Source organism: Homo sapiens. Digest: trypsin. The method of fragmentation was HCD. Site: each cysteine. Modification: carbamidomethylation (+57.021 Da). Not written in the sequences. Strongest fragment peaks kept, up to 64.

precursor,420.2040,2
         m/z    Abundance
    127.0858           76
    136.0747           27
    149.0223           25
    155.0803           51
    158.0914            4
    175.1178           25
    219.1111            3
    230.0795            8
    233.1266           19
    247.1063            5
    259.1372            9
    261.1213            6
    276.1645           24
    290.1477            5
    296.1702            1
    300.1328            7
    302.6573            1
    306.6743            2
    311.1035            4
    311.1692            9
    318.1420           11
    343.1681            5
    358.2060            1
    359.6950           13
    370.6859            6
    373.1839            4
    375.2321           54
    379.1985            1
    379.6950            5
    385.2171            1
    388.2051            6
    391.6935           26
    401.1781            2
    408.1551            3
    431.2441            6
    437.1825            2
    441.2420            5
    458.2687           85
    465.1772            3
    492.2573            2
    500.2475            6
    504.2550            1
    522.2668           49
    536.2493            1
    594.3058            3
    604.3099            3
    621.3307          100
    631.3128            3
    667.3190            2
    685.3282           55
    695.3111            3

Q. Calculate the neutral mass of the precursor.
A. The expression (m/z − 1.00728) × 2 evaluates to 838.393 Da.

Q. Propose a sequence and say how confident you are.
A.
  GPYM[+15.9949]VTR (confident, 99%)

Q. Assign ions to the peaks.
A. a2 at 127.09, imm(Y) at 136.07, b2 at 155.08, y1-NH3 at 158.09, y1 at 175.12, PY-CO internal at 233.13, y2-NH3 at 259.14, PY internal at 261.12, y2 at 276.16, a3 at 290.15, b3-H2O at 300.13, YM[+15.9949] internal at 311.10, y5-CH4SO 2+ at 311.17, b3 at 318.14, y5 2+ at 343.17, y3-NH3 at 358.21, y6-CH4SO 2+ at 359.70, y3 at 375.23, p-CH4SO 2+ at 388.21, y6 2+ at 391.69, b4-CH4SO at 401.18, PYM[+15.9949] internal at 408.16, a4 at 437.18, y4-CH4SO at 458.27, b4 at 465.18, b5-CH4SO at 500.25, y4-H2O at 504.26, y4 at 522.27, y5-CH4SO at 621.33, y5-H2O at 667.32, y5 at 685.33

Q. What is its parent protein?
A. Protein FAM219B (FAM219B, Q5XKK7), residues 57 to 63.